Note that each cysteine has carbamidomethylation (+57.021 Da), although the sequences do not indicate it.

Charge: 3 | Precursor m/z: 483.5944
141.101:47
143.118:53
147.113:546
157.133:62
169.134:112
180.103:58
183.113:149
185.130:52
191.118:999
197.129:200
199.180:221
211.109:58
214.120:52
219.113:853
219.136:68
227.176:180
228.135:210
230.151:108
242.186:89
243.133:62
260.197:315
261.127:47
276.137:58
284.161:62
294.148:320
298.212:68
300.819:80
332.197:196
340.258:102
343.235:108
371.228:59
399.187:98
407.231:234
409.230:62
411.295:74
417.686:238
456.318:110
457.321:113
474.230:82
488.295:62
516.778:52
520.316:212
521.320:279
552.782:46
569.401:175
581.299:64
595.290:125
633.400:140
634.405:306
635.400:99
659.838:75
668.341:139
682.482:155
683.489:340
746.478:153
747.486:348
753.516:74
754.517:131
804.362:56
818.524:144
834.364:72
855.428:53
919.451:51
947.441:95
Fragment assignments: 147.11 [y(1) +K]; 260.20 [y(2) +I]; 855.43 [y(7)]; 668.34 [y(12)^2+]; 228.14 [b(2) +LN]; 834.36 [b(8)]; 947.44 [b(9) +I]; 242.19 [y(2)-18]; 371.23 [y(3)-18]; 552.78 [y(10)-18^2+]; 659.84 [y(12)-17^2+]; 211.11 [b(2)-17]; 919.45 [a(9)]
Putative peptide: LNVAPVSDIIEIK with a calcium ion in place of two protons (+37.947 Da) (unlocalised)
Confidence: 90%
Alternative assignments: none
Organism: Rattus norvegicus | Precursor neutral mass: 1447.761 Da

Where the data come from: The sample was sourced from Rattus norvegicus. Recorded for this sample: strain: Sprague-Dawley; material: liver; treatment: disulfiram; dose: 100 mg/kg body weight; medium: standard diet; time: 12 weeks. Peptides were produced with trypsin as the protease. MS instrument: Q Exactive | fragmentation: HCD.